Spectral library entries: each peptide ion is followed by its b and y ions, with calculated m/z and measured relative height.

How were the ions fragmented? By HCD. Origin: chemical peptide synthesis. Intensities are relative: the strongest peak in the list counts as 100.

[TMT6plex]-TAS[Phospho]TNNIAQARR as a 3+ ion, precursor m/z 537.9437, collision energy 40
[175.119, 100] <y1>
[201.632, 3] <y3^2>
[265.662, 7] <y4^2>
[301.180, 17] <y5^2>
[331.220, 21] <y2>
[357.722, 12] <y6^2>
[402.257, 30] <y3>
[414.744, 16] <y7^2>
[471.765, 10] <y8^2>
[522.289, 21] <y9^2>
[530.316, 17] <y4>
[601.353, 46] <y5>
[714.437, 7] <y6>
[898.387, 7] <b6>

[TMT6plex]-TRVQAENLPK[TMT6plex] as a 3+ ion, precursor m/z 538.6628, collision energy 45
[237.168, 12] <y2^2>
[244.163, 16] <b2^2>
[293.697, 3] <b3^2>
[331.218, 5] <b1>
[357.727, 8] <b4^2>
[376.276, 48] <y1>
[393.245, 4] <b5^2>
[457.766, 28] <b6^2>
[473.328, 100] <y2>
[487.319, 6] <b2>
[514.788, 34] <b7^2>
[571.330, 2] <b8^2>
[586.387, 14] <b3>
[700.456, 3] <y4>
[714.446, 4] <b4>
[785.483, 3] <b5>
[829.498, 2] <y5>
[900.535, 2] <y6>
[914.526, 14] <b6>
[1028.594, 24] <y7>
[1141.653, 2] <b8>

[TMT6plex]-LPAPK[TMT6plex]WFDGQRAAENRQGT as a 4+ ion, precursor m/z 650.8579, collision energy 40
[120.066, 8] <y1>
[177.087, 3] <y2>
[305.146, 2] <y3>
[343.254, 100] <b1>
[440.307, 5] <b2>
[461.247, 4] <y4>
[483.331, 42] <b5^2>
[501.757, 2] <y9^2>
[511.344, 23] <b3>
[565.787, 1] <y10^2>
[575.290, 24] <y5>
[576.371, 10] <b6^2>
[585.675, 3] <b11^3>
[594.297, 100] <y11^2>
[609.354, 2] <b12^3>
[633.033, 2] <b13^3>
[649.905, 4] <b7^2>
[651.811, 1] <y12^2>
[676.047, 6] <b14^3>
[697.362, 12] <y16^3>
[704.332, 7] <y6>
[707.418, 31] <b8^2>
[714.062, 5] <b15^3>
[721.042, 2] <y17^3>
[725.345, 3] <y13^2>
[735.929, 3] <b9^2>
[753.392, 32] <y18^3>
[775.369, 12] <y7>
[799.958, 3] <b10^2>
[818.385, 4] <y14^2>
[846.406, 16] <y8>
[1002.508, 2] <y9>
[1045.540, 3] <y16^2>
[1129.585, 3] <y18^2>
[1130.566, 2] <y10>
[1187.588, 4] <y11>

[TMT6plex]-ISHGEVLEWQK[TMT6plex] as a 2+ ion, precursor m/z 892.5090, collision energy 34
[343.254, 34] <b1>
[376.276, 100] <y1>
[430.286, 28] <b2>
[504.334, 33] <y2>
[567.345, 22] <b3>
[677.869, 8] <y9^2>
[690.414, 31] <y3>
[721.385, 11] <y10^2>
[753.409, 29] <b5>
[819.456, 24] <y4>
[852.478, 23] <b6>
[932.540, 25] <y5>
[965.562, 14] <b7>
[1031.609, 11] <y6>
[1094.604, 22] <b8>
[1217.673, 40] <y8>
[1280.684, 12] <b9>
[1354.732, 11] <y9>
[1408.742, 10] <b10>
[1441.764, 12] <y10>

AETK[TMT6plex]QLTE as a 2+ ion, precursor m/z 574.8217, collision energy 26
[148.060, 8] <y1>
[201.087, 23] <b2>
[249.108, 75] <y2>
[302.135, 12] <b3>
[362.192, 12] <y3>
[394.229, 25] <b5^2>
[450.771, 58] <b6^2>
[474.782, 7] <y6^2>
[490.251, 11] <y4>
[501.295, 71] <b7^2>
[659.393, 45] <b4>
[787.451, 55] <b5>
[847.509, 11] <y5>
[900.535, 100] <b6>
[948.556, 24] <y6>

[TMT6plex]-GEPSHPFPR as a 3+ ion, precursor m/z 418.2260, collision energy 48
[175.119, 52] <y1>
[210.124, 2] <y3^2>
[258.650, 1] <y4^2>
[272.172, 53] <y2>
[287.192, 45] <b1>
[416.234, 100] <b2>
[419.240, 18] <y3>
[513.287, 23] <b3>
[516.293, 36] <y4>
[600.319, 10] <b4>

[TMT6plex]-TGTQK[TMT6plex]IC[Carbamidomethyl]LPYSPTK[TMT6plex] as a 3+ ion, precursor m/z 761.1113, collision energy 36
[287.692, 3] <y3^2>
[331.218, 8] <b1>
[376.276, 24] <y1>
[388.239, 3] <b2>
[461.266, 4] <y6^2>
[477.323, 7] <y2>
[487.805, 24] <b5^2>
[489.287, 4] <b3>
[544.347, 24] <b6^2>
[574.376, 64] <y3>
[617.346, 6] <b4>
[624.363, 100] <b7^2>
[661.408, 43] <y4>
[680.905, 59] <b8^2>
[729.431, 12] <b9^2>
[810.963, 15] <b10^2>
[824.472, 16] <y5>
[832.994, 4] <y10^2>
[854.479, 15] <b11^2>
[897.023, 2] <y11^2>
[921.524, 83] <y6>
[953.529, 2] <b13^2>
[974.604, 6] <b5>
[976.058, 6] <y13^2>
[1034.608, 11] <y7>
[1087.688, 6] <b6>
[1194.639, 10] <y8>
[1247.718, 8] <b7>
[1307.723, 4] <y9>
[1360.802, 8] <b8>
[1620.918, 2] <b10>
[1707.950, 2] <b11>